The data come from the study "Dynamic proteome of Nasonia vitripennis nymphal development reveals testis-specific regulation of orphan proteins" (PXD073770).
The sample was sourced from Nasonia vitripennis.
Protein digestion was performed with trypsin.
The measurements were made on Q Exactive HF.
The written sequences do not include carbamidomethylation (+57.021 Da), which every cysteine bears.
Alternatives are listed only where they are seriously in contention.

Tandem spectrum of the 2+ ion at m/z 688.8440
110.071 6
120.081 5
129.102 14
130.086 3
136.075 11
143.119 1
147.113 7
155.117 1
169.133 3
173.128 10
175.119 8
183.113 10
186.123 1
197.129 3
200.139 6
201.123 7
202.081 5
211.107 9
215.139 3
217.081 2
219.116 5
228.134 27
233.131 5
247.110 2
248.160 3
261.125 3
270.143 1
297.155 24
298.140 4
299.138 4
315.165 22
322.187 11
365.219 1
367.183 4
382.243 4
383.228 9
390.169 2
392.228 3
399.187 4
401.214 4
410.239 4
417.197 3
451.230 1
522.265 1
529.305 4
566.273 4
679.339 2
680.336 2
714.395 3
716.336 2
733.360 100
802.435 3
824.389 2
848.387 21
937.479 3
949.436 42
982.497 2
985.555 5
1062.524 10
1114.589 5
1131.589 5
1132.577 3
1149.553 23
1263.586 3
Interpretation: LNSLTDPNAEFR (prob. 99%)
Modified residues: none
Chemical formula: C59H93N17O21
Calculated mass: 1375.6732 Da
Error: +0.2 ppm
Measured neutral mass: 1375.673 Da
Peak identities: imm F = 120.081; int. SL-CO = 173.128; y1 = 175.119; int. SL-H2O = 183.113; int. LT-H2O = 197.129; a2 = 200.139; int. SL = 201.123; int. NS = 202.081; b2-NH3 = 211.107; int. LT = 215.139; int. TD = 217.081; b2 = 228.134; b3-H2O = 297.155; b3-NH3 = 298.140; b3 = 315.165; y2 = 322.187; y6^2 = 367.183; b4-H2O = 410.239; int. SLTD = 417.197; y3 = 451.230; y4 = 522.265; y10-H2O^2 = 566.273; parent-NH3^2 = 680.336; y6-NH3 = 716.336; y6 = 733.360; y7 = 848.387; y8 = 949.436; y9 = 1062.524; y10 = 1149.553; y11 = 1263.586